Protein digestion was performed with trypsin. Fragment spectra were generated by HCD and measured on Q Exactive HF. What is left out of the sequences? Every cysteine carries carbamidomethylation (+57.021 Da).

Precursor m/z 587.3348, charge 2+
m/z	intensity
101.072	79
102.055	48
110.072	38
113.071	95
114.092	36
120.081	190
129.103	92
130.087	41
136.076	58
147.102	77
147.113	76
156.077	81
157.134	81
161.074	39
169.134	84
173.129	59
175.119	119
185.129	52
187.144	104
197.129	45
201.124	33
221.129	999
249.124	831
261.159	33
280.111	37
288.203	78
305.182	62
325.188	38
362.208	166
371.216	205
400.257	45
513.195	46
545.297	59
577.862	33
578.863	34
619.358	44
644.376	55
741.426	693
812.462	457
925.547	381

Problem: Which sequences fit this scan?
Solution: TFIAPVQELR
Confidence: very strong

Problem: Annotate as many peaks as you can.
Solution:
mz,ion
221.129,a2
249.124,b2
741.426,y6
812.462,y7
925.547,y8
371.216,y6++
120.081,immonium F
362.208,b3
175.119,y1
169.134,int PV-CO
157.134,int IA-CO
101.072,immonium Q
288.203,y2
644.376,y5
185.129,int IA
102.055,immonium E
197.129,int PV
325.188,int PVQ
261.159,int FI